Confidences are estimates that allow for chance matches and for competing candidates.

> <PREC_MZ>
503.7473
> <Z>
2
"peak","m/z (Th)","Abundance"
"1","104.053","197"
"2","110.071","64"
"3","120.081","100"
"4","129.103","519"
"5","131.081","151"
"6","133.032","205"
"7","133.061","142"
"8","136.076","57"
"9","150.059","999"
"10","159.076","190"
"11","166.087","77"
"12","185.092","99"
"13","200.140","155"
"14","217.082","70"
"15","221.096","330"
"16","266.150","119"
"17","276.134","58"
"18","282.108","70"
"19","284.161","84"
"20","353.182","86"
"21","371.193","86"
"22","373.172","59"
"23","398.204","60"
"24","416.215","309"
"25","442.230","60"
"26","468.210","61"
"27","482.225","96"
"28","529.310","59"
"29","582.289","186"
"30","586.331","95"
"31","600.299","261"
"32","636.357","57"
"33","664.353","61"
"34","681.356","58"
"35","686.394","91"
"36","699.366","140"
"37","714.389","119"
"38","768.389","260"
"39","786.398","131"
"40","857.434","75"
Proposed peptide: AKTDPSVSAM (very high)
PTMs: none
Elemental formula: C41H71N11O16S
Matched intensity: 64%
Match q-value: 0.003
From protein: Short/branched chain specific acyl-CoA dehydrogenase, mitochondrial (acdh-1, H2KZG6)
Precursor neutral mass: 1005.480 Da
Peptide ends: one end was not made by the enzyme
Labelled peaks: 150.059 y1; 221.096 y2; 416.215 b4; 600.299 b6; 768.389 b8-H2O; 104.053 imm M; 159.076 internal-SA; 582.289 b6-H2O; 200.140 b2; 131.081 internal-SA-CO; 699.366 b7; 786.398 b8; 185.092 internal-PS; 371.193 internal-PSVS; 284.161 b3-NH3; 857.434 b9; 217.082 internal-TD; 442.230 internal-KTDP; 398.204 b4-H2O; 681.356 b7-H2O

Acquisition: The sample was taken from Caenorhabditis elegans. Experimental condition: strain: syp-4::ha(ie29); gfp::cosa-1(meIs8); genotype: HA-tagged SYP-4, GFP-tagged COSA-1; material: meiotic nuclei from germline; time: young adult (48 hours after L1); medium: peptone-enriched nematode growth medium with E. coli OP50; treatment: bait: anti-HA antibody (SYP-4::HA); extract: anti-HA immunoprecipitation, in-gel digestion. Proteolysis was carried out with chymotrypsin.